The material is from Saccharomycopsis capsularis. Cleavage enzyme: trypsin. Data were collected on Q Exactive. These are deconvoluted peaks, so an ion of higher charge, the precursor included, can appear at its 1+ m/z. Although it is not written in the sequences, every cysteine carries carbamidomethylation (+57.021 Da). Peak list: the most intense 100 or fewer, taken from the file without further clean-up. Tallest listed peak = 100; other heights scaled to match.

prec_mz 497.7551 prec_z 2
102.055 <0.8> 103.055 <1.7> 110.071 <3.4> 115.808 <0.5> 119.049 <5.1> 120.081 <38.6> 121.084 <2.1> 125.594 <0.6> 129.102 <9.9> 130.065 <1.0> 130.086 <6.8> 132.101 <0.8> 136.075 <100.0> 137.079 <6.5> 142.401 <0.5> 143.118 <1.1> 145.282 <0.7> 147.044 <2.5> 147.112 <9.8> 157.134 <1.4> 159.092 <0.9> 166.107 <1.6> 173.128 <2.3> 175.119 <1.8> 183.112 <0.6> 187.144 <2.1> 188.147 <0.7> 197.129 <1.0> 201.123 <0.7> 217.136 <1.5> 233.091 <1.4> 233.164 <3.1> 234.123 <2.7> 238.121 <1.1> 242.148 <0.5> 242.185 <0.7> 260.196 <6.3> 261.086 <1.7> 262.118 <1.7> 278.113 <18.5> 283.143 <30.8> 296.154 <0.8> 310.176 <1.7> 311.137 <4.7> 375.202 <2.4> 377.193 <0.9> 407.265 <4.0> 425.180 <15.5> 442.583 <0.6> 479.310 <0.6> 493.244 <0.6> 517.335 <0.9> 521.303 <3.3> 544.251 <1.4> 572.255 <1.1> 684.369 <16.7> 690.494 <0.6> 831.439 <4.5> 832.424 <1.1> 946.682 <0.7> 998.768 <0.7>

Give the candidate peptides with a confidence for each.
YFYNFLK, 0.99

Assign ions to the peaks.
imm F: 120.081
imm F M+1: 121.084
y1-H2O: 129.102
y1-NH3: 130.086
imm Y: 136.075
imm Y M+1: 137.079
y1: 147.112
internal NF-CO: 234.123
y2-H2O: 242.185
y2: 260.196
internal NF: 262.118
internal YN: 278.113
a2: 283.143
b2: 311.137
internal NFL: 375.202
y3: 407.265
internal FYN: 425.180
y4: 521.303
y5: 684.369
y6: 831.439

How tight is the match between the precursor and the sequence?
The theoretical value, m/z 497.7553, yields a relative error of -0.4 ppm.

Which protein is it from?
Protein CASP (DASC09_021380, A0AAV5QKW3, Saccharomycopsis crataegensis), residues 661 to 667.

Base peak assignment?
The peak at m/z 136.075 is assigned to imm Y, which represents the immonium ion of tyrosine.